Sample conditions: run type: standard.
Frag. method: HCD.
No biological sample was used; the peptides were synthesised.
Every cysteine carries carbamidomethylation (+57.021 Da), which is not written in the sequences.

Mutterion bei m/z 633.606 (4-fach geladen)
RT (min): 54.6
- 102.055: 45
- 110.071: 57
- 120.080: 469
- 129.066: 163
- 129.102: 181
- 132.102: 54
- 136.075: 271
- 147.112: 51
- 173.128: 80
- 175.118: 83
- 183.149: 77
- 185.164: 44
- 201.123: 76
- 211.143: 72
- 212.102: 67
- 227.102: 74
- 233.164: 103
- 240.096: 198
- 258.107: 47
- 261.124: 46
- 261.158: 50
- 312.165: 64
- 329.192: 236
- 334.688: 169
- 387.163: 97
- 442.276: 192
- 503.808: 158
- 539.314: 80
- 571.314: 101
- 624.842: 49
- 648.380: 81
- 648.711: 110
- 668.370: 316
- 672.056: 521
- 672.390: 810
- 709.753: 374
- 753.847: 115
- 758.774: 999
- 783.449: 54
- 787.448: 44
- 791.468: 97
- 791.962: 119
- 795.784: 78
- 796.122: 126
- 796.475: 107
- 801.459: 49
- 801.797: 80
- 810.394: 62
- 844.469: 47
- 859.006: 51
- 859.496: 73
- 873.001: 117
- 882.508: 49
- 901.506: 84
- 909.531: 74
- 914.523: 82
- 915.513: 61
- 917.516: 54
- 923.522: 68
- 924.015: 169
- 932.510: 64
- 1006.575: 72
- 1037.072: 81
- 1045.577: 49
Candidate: EQFIALYRLRPLVYTPELPGR
ID confidence: very high, 99%
Chemical formula: C119H187N31O30 | Calculated mass: 2530.4060 Da | Explained intensity: 75% | Order taken from the database: Y7-T15, P19-G20
Matched peaks:
a1	102.055
F immonium	120.080
Y immonium	136.075
y1	175.118
internal-PL-CO	183.149
internal-PL	211.143
internal-PE	227.102
internal-FI-CO	233.164
b2-H2O	240.096
b2	258.107
internal-FI	261.158
y3-NH3	312.165
y3	329.192
y6++	334.688
b3-H2O	387.163
y4	442.276
y5	571.314
y16+++	648.380
y16+++ M+1	648.711
y6	668.370
y17+++	672.056
y17+++ M+1	672.390
y18+++	709.753
y19+++	758.774
b13-H2O++	791.468
b13-NH3++	791.962
y20+++	801.459
y20+++ M+1	801.797
precursor+++	844.469
b14-H2O++	873.001
y15++	915.513
b15-H2O++	923.522
b15-NH3++	924.015
b15++	932.510
b17-NH3++	1037.072
b17++	1045.577